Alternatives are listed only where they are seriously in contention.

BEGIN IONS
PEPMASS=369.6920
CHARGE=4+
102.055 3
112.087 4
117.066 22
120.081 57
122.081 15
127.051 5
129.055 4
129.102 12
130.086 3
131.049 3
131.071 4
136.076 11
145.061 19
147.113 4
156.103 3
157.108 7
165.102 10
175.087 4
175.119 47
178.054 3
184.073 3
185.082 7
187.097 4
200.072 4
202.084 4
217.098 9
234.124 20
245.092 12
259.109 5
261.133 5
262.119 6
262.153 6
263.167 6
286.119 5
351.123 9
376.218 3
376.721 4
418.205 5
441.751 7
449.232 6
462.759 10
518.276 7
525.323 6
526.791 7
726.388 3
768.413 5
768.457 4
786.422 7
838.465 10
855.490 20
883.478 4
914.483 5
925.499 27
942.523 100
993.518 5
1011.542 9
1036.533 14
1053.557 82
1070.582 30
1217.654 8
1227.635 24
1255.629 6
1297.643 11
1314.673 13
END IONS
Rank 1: GSNFQSSSRPPRR
Reliability: 99%
Formula: C60H98N24O20; Theoretical neutral mass: 1474.7389 Da; Mass error: -0.0 ppm; Bonds covered: 8 of 12; Protein's organism: Saccharomyces cerevisiae; Residues whose order the peaks leave open: G1-S2, S8-R9, P10-R12
Ion assignments: [(175.12, "y1"), (525.32, "y4"), (263.17, "y4++"), (768.46, "y6"), (855.49, "y7"), (942.52, "y8"), (1070.58, "y9"), (1217.65, "y10"), (145.06, "b2"), (157.11, "y1-H2O"), (376.22, "y6-NH3++"), (838.47, "y7-NH3"), (925.50, "y8-NH3"), (462.76, "y8-H2O++"), (1053.56, "y9-NH3"), (526.79, "y9-H2O++"), (1314.67, "y11-NH3"), (127.05, "b2-H2O"), (117.07, "a2"), (184.07, "SN-H2O internal"), (202.08, "SN internal"), (234.12, "NF-CO internal"), (262.12, "NF internal"), (418.21, "SSSR internal"), (112.09, "Imm-R-NH3"), (120.08, "Imm-F")]

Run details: The study's record names Chlamydomonas reinhardtii and Saccharomyces cerevisiae. Experimental condition: material: cell lysate; medium: full medium with 2% glucose; extract: GFP-Trap co-immunoprecipitation, on-bead tryptic digest. Digestion enzyme: trypsin. Analysis was carried out on Q Exactive HF. Fragment peaks have been charge-reduced to 1+ wherever their charge could be determined.